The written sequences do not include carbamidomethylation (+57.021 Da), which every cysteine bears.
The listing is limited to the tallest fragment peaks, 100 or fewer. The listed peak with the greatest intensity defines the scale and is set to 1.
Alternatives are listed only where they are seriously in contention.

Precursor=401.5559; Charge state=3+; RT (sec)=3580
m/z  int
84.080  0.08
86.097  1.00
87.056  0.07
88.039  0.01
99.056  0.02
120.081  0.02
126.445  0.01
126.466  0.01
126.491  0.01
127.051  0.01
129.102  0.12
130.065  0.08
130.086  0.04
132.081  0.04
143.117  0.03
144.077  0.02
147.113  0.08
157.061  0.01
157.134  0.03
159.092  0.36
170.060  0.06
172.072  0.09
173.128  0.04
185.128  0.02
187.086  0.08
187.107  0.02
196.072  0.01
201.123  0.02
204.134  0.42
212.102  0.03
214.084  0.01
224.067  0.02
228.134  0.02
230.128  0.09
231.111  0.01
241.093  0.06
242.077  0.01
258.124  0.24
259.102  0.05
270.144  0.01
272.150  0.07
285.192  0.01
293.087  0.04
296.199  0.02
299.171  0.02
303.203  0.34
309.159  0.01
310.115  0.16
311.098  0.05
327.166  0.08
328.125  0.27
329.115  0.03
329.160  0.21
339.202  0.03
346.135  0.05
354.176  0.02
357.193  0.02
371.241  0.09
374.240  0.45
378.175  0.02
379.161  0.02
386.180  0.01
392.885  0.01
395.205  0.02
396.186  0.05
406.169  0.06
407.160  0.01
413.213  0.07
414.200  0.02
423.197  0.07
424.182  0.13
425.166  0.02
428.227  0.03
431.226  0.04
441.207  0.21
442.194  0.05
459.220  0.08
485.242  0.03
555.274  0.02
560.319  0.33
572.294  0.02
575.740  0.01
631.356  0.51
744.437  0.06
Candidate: NGSSIIAWAVGK
Conf.: high, 99%
Not ruled out: none
Modifications: none
Molecular formula: C54H87N15O16
Share of listed intensity explained: 77%
Backbone bonds with an ion: 10 of 11
Taxon: Sordaria macrospora
Order not fixed by the main ion series: N1-G2
Marked peaks: y1 147.113, y2 204.134, y3 303.203, y4 374.240, y5 560.319, y6 631.356, y7 744.437, b2 172.072, b3 259.102, b4 346.135, b5 459.220, y1-H2O 129.102, y1-NH3 130.086, y2-NH3 187.107, y3-H2O 285.192, y5-NH3²⁺ 272.150, b3-H2O 241.093, b3-NH3 242.077, b4-H2O 328.125, b5-H2O 441.207, b5-NH3 442.194, b6-NH3 555.274, a1 87.056, a2 144.077, a3 231.111, a5 431.226, int IA-CO 157.134, int SI-CO 173.128, int IA 185.128, int SI 201.123, int AVG 228.134, int AW-CO 230.128, int AW 258.124, int AWA 329.160, int WAV 357.193, int AWAV 428.227, imm. K-NH3 84.080, imm. L/I 86.097, imm. W 159.092

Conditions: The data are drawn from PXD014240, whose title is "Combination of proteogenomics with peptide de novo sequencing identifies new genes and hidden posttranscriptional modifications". The sample originates from Sordaria macrospora. Enzyme: trypsin.